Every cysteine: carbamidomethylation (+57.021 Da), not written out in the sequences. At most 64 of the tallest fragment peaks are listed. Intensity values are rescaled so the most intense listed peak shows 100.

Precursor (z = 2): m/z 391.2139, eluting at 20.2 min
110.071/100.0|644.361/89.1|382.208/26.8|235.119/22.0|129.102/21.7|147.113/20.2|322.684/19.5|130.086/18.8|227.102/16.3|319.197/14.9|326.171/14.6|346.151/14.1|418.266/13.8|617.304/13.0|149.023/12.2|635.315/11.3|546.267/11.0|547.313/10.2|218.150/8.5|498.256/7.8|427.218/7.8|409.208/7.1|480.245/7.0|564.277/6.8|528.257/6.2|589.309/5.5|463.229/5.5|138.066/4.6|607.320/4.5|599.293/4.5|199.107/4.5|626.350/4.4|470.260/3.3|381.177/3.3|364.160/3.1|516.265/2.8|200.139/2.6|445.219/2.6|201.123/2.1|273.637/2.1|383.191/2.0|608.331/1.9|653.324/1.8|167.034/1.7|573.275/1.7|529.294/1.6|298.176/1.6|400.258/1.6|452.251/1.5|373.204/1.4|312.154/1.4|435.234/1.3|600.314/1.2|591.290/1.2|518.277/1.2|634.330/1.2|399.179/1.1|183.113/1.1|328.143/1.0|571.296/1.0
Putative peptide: HPEVTAK
Confidence in the match: 99%
Other candidates: none found
PTMs: none; Molecular formula: C34H56N10O11; Calculated mass: 780.4130 Da; Mass error: +0.3 ppm; Measured neutral mass: 780.413 Da; Stretches of unproven order: none
Annotated peaks:
* 110.071 = imm(H)
* 644.361 = y(6)
* 382.208 = prec-H2O²⁺
* 235.119 = b(2)
* 129.102 = y(1)-H2O
* 147.113 = y(1)
* 322.684 = y(6)²⁺
* 130.086 = y(1)-NH3
* 227.102 = int PE
* 319.197 = y(3)
* 326.171 = int PEV
* 346.151 = b(3)-H2O
* 418.266 = y(4)
* 617.304 = b(6)-H2O
* 635.315 = b(6)
* 546.267 = b(5)-H2O
* 547.313 = y(5)
* 218.150 = y(2)
* 498.256 = int PEVTA
* 427.218 = int PEVT
* 564.277 = b(5)
* 463.229 = b(4)
* 607.320 = a(6)
* 199.107 = int PE-CO
* 626.350 = y(6)-H2O
* 364.160 = b(3)
* 200.139 = y(2)-H2O
* 445.219 = b(4)-H2O
* 201.123 = y(2)-NH3
* 273.637 = b(5)-H2O²⁺
* 529.294 = y(5)-H2O
* 400.258 = y(4)-H2O
* 435.234 = a(4)

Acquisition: organism=Homo sapiens. Protein digestion was performed with trypsin. Fragmentation = HCD.